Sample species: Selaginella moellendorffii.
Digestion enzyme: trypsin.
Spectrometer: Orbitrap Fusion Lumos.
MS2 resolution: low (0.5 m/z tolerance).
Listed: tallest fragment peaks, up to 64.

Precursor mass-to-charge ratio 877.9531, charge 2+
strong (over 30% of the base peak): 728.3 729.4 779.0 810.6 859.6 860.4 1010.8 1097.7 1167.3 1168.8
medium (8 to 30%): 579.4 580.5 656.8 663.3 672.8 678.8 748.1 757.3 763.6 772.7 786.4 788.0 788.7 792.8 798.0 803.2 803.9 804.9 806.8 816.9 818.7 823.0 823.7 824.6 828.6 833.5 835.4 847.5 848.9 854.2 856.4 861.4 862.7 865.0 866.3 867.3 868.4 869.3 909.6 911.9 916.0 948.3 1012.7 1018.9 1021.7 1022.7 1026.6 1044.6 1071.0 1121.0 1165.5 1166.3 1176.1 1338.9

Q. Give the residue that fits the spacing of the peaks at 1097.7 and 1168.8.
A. The residue matching the gap of 71.1 is alanine (A), residue mass 71.0.

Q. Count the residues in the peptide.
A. Number of residues: 16.

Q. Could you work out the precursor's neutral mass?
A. Applying (m/z − 1.00728) × 2 yields 1753.892 Da.

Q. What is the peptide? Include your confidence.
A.
#1 IFVGGLASTVTEEEFR - firm

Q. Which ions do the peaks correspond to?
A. 580.5 y4 | 810.6 y6 +TE | 909.6 y7 +V | 1010.8 y8 +T | 1097.7 y9 +S | 1168.8 y10 +A | 1338.9 y12 +GL | 748.1 y14(2+) +VG | 828.6 b9-18 | 869.3 p-18(2+)